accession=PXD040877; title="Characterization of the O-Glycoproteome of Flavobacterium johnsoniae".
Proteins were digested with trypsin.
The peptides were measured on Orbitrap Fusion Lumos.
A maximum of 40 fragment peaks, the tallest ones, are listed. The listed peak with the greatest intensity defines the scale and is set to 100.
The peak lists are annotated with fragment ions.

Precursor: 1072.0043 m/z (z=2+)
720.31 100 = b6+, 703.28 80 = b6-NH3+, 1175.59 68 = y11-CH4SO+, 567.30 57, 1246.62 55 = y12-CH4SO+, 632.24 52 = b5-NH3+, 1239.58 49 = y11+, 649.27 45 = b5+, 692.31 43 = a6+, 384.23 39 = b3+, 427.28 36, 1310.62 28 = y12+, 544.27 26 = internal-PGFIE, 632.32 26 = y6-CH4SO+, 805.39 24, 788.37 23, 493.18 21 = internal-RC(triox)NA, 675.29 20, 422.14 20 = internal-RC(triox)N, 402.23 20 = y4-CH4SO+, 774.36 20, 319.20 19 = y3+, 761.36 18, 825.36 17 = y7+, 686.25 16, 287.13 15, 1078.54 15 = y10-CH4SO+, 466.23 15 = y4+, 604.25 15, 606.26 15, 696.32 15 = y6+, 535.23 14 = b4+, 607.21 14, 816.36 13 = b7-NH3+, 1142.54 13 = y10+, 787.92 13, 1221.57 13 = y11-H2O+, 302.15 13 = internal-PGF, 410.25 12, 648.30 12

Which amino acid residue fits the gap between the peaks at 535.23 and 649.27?
Observed 114.04, residue mass 114.04, matched to asparagine (N).

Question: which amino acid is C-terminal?
Lysine (K)

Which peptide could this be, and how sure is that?
NIRC(triox)NAIAPGFIETEM(ox)TAK
Match confidence: good, 90%

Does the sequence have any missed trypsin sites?
Yes: after R3 (1 in all).

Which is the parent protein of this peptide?
3-oxoacyl-[acyl-carrier-protein] reductase (Fjoh_2889, A5FFW2), residues 178 to 196.

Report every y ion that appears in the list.
y3, y4, y6, y7, y10, y11 and y12.

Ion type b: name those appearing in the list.
b3, b4, b5 and b6.